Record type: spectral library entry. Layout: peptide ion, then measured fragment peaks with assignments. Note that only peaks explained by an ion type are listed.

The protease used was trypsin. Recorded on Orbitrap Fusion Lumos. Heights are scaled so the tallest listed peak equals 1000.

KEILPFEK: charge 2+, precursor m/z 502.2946
102.055; I=120 = imm(E) | 129.102; I=802 = y(1)-H2O | 130.086; I=190 = y(1)-NH3 | 147.113; I=346 = y(1) | 234.144; I=329 = b(4)-NH3++ | 240.134; I=184 = b(2)-H2O | 258.144; I=218 = b(2) | 276.155; I=140 = y(2) | 484.315; I=162 = b(4) | 520.276; I=1000 = y(4) |
633.359; I=255 = y(5) | 746.442; I=312 = y(6) | 857.473; I=117 = b(7) | 875.486; I=414 = y(7)
Confidence: 99%

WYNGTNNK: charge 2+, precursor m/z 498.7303
129.102; I=204 = y(1)-H2O | 136.076; I=95 = imm(Y) | 147.113; I=65 = y(1) | 159.091; I=1000 = imm(W) | 244.129; I=72 = y(2)-NH3 | 261.155; I=148 = y(2) | 322.154; I=659 = a(2) | 350.148; I=112 = b(2) | 358.171; I=93 = y(3)-NH3 | 375.198; I=186 = y(3) |
476.246; I=92 = y(4) | 515.258; I=57 = y(5)-H2O | 533.268; I=350 = y(5) | 629.305; I=55 = y(6)-H2O | 630.287; I=224 = y(6)-NH3 | 647.311; I=945 = y(6) | 793.344; I=150 = y(7)-NH3 | 810.372; I=718 = y(7)
Confidence: 99%

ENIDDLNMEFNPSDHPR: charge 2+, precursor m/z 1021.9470
175.119; I=150 = y(1) | 226.082; I=245 = b(2)-H2O | 229.118; I=68 = internal ID | 244.092; I=385 = b(2) | 272.171; I=411 = y(2) | 339.165; I=134 = b(3)-H2O | 344.144; I=159 = internal IDD | 409.230; I=1000 = y(3) | 454.193; I=76 = b(4)-H2O | 569.216; I=201 = b(5)-H2O |
587.228; I=123 = b(5) | 691.319; I=97 = y(6)-NH3 | 708.341; I=703 = y(6) | 805.354; I=101 = y(7)-NH3 | 969.450; I=488 = y(8) | 1080.479; I=127 = y(9)-H2O | 1098.494; I=427 = y(9) | 1229.533; I=413 = y(10) | 1326.558; I=74 = y(11)-NH3 | 1343.576; I=524 = y(11) |
1456.657; I=76 = y(12)
Confidence: 99%

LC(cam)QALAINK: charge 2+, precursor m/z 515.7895
101.071; I=157 = imm(Q) | 129.102; I=304 = y(1)-H2O | 130.086; I=100 = y(1)-NH3 | 133.043; I=168 = imm(C(cam)) | 147.113; I=213 = y(1) | 157.133; I=269 = internal AL-CO | 185.129; I=114 = internal AL | 200.102; I=81 = internal QA | 244.129; I=183 = y(2)-NH3 | 246.126; I=333 = a(2) |
256.165; I=194 = internal ALA | 261.155; I=847 = y(2) | 274.121; I=736 = b(2) | 289.096; I=327 = internal C(cam)Q | 313.186; I=198 = internal QAL | 360.133; I=262 = internal C(cam)QA | 374.239; I=404 = y(3) | 384.224; I=337 = internal QALA | 402.178; I=139 = b(3) | 445.277; I=611 = y(4) |
473.217; I=223 = b(4) | 558.362; I=494 = y(5) | 629.398; I=942 = y(6) | 657.337; I=112 = b(6) | 740.430; I=779 = y(7)-NH3 | 757.455; I=1000 = y(7) | 900.462; I=327 = y(8)-NH3 | 917.486; I=867 = y(8)
Confidence: 99%